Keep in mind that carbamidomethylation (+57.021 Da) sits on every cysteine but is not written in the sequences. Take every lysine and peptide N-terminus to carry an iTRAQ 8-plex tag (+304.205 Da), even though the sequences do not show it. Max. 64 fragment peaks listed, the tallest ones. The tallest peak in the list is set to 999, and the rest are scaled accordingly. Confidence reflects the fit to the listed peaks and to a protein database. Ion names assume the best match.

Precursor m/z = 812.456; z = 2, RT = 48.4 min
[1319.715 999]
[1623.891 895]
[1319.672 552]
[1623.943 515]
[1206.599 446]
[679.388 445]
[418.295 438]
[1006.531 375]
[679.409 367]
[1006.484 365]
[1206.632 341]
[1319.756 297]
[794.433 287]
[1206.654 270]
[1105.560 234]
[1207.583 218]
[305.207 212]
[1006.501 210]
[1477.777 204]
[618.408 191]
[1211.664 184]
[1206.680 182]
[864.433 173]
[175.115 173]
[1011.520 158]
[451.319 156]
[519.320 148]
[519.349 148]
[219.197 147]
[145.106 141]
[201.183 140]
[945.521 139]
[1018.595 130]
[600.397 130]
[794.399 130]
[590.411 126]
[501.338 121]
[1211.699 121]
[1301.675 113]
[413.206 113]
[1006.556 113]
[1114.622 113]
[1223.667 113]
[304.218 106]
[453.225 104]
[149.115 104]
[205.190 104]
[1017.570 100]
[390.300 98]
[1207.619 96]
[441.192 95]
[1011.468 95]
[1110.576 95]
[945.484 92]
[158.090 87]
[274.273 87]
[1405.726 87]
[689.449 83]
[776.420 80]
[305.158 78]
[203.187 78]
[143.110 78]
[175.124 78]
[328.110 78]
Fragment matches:
y1-NH3: 158.090
y2-NH3: 305.158
internal-PDD: 328.110
a1: 390.300
b1: 418.295
y3: 453.225
b2-H2O: 501.338
b2: 519.349
a3: 590.411
b3-H2O: 600.397
b3: 618.408
y5: 679.388
y6-H2O: 776.420
y6: 794.433
b6: 945.521
y8: 1006.501
y9: 1105.560
y10: 1206.632
Sequence: LTVPDDLLMFR, confident, 99%
PTMs: only the fixed ones; Molecular formula: C67[13C]7H122N17[15N]O20S; Calculated monoisotopic mass: 1622.9009 Da; From protein: Mannose-6-phosphate isomerase (MPI, A0ABI8A0S1); Position in protein: 406-416; Organism: Felis catus; Precursor neutral mass: 1622.897 Da; Residues the ladder does not order: P4-D5, M9-R11

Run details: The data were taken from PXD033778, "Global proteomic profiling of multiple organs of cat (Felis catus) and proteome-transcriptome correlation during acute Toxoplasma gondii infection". The sample was taken from Felis catus. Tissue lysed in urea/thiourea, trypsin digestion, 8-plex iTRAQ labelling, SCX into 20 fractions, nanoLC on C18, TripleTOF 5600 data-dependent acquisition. Sample conditions: time: 7 days post-infection. Proteolysis: trypsin. The measurements were made on TripleTOF 5600.